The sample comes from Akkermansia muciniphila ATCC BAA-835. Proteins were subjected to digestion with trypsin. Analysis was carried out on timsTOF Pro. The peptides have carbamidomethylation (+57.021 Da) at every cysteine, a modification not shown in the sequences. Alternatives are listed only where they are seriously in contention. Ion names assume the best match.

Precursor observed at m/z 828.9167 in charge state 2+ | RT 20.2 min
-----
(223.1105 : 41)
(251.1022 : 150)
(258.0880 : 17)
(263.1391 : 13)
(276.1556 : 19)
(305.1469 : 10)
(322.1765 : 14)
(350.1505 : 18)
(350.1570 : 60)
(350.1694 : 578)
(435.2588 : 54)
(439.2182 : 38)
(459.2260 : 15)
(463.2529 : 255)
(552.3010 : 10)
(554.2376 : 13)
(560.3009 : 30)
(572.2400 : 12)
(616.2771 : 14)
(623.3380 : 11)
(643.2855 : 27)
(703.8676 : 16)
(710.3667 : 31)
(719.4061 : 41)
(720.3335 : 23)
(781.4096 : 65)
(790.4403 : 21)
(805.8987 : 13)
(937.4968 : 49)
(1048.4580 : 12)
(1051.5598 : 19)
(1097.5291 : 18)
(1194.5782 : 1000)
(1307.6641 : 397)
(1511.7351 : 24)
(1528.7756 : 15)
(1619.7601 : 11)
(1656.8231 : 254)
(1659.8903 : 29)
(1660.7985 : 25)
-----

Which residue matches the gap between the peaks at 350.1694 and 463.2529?
That is a gap of 113.0835, so it matches leucine or isoleucine (L/I) (residue mass 113.0841).

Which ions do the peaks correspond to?
223.1105	a2
251.1022	b2
258.0880	PC internal
263.1391	YV internal
276.1556	y2
322.1765	a3
350.1694	b3
435.2588	a4
439.2182	y3
463.2529	b4
552.3010	y4
560.3009	b5
623.3380	y5
703.8676	y13++
710.3667	y6
720.3335	b6
781.4096	y7
937.4968	y9
1097.5291	y10
1194.5782	y11
1307.6641	y12
1656.8231	precursor

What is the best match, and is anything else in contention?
{"SYVLPCGVASALYEK": 0.99}
Probable second peptide in the scan: GAVGSSFNFAPALYQK/2 at m/z 828.92, with y6 719.4061, y7 790.4403, y9 1051.5598, y14 1528.7756